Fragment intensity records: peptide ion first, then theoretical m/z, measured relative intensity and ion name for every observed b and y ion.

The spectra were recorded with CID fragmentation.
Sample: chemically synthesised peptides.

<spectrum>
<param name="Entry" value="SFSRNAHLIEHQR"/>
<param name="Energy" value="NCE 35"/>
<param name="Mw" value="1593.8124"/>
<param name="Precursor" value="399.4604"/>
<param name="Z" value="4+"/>
<mz>454.245 503.267 569.279 303.178 578.299 466.757 440.236 311.507 682.363 457.236 341.685 235.108 220.622 335.186 431.555 513.778 175.119 663.321 285.143 559.297 373.200 592.284 332.164 795.447 474.241 478.241 646.828 322.140 502.275 267.465 800.380 296.646 152.092 239.624 228.126 637.347 147.417 265.821 913.464 710.858 190.431 398.227 1155.591 1026.548 1003.543 754.397</mz>
<rel_int>100 21 15 13 12 10 8 8 7 5 5 5 5 5 4 3 3 3 3 2 2 2 2 2 2 2 1 1 1 1 1 1 1 1 1 1 1 1 1 1 1 1 1 1 1 1</rel_int>
<label>"y11 3+" "y12 3+" "y4" "y2" "b10 2+" "y7 2+" "y3" "y7 3+" "y5" "b8 2+" "y5 2+" "b2" "y3 2+" "y8 3+" "b11 3+" "b9 2+" "y1" "b6" "y4 2+" "y9 2+" "y9 3+" "b5" "b6 2+" "y6" "b12 3+" "b4" "b11 2+" "b3" "y8 2+" "b7 3+" "b7" "b5 2+" "y2 2+" "b4 2+" "y5 3+" "y10 2+" "y3 3+" "y6 3+" "b8" "b12 2+" "y4 3+" "y6 2+" "b10" "b9" "y8" "y12 2+"</label>
</spectrum>

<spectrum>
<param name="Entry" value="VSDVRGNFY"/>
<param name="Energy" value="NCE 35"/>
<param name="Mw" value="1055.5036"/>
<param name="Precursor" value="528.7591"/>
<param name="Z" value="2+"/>
<mz>875.437 870.410 438.222 728.369 329.150 182.081 957.442 557.304 656.315 755.383 187.108 479.225 302.135 500.214 401.203 435.709 614.326 364.688 443.193 279.156 378.195</mz>
<rel_int>100 70 59 43 42 41 30 26 25 19 15 15 10 8 6 5 3 1 1 1 1</rel_int>
<label>"b8" "y7" "b8 2+" "b7" "y2" "y1" "y8" "b5" "y5" "y6" "b2" "y8 2+" "b3" "y4" "b4" "y7 2+" "b6" "b7 2+" "y3" "b5 2+" "y6 2+"</label>
</spectrum>

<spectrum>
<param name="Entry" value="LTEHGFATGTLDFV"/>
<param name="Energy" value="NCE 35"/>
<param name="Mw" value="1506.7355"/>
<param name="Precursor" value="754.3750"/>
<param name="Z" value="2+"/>
<mz>695.836 622.301 1243.595 1128.568 857.415 1015.484 685.330 265.155 651.335 823.420 647.309 493.266 914.437 380.182 538.262 594.313 508.246 481.241 1390.664 697.833 429.211 1027.510 564.788 1293.611 1164.568 582.788 970.488 756.367 344.182 215.139 1394.659</mz>
<rel_int>100 68 42 27 18 17 16 13 11 8 6 6 5 4 4 3 2 2 2 2 2 2 2 2 1 1 1 1 1 1 1</rel_int>
<label>"b13 2+" "b12 2+" "b12" "b11" "b8" "b10" "b6" "y2" "y6" "y8" "y12 2+" "y4" "b9" "y3" "b5" "y5" "b10 2+" "b4" "b13" "y13 2+" "b8 2+" "y10" "b11 2+" "y12" "y11" "y11 2+" "y9" "b7" "b3" "b2" "y13"</label>
</spectrum>

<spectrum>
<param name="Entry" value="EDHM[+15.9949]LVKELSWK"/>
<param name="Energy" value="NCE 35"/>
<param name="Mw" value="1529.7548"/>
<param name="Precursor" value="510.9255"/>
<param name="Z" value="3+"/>
<mz>501.803 643.850 395.727 662.351 575.320 533.308 692.832 642.255 420.224 741.324 790.446 445.261 333.192 245.077 382.136 599.792 147.113 556.276 371.165 331.679 265.089 435.213 869.419 1198.577 889.514 1111.545 267.158</mz>
<rel_int>100 93 58 54 45 37 32 31 21 17 17 15 9 9 7 7 6 4 4 3 2 2 2 1 1 1 1</rel_int>
<label>"y8 2+" "y10 2+" "y6 2+" "y5" "y9 2+" "y4" "b11 2+" "b5" "y3" "b6" "y6" "y7 2+" "y2" "b2" "b3" "b10 2+" "y1" "b9 2+" "b6 2+" "y5 2+" "b4 2+" "b7 2+" "b7" "b10" "y7" "b9" "y4 2+"</label>
</spectrum>

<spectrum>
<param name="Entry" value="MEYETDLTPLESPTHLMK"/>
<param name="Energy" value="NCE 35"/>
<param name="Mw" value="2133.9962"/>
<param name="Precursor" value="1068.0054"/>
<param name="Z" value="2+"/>
<mz>1152.608 1253.656 813.429 983.403 937.964 1366.740 726.397 1481.767 769.271 882.355 942.471 1582.815 1322.582 929.432 553.196 994.953 424.154 654.244 1002.485 1857.858 1193.539 1409.614 528.281 528.296 1055.555 1988.898 856.432 629.344 1744.773 391.237 741.387 1711.857 1506.667 1874.920 1080.455 627.332 1607.714</mz>
<rel_int>100 33 18 17 15 15 9 8 8 7 7 4 4 3 3 2 2 2 2 2 2 2 2 2 2 1 1 1 1 1 1 1 1 1 1 1 1</rel_int>
<label>"y10" "y11" "y7" "b8" "y16 2+" "y12" "y6" "y13" "b6" "b7" "y8" "y14" "b11" "b16 2+" "b4" "b17 2+" "b3" "b5" "y17 2+" "b16" "b10" "b12" "y9 2+" "y4" "y9" "b17" "y15 2+" "y5" "b15" "y3" "y13 2+" "y15" "b13" "y16" "b9" "y11 2+" "b14"</label>
</spectrum>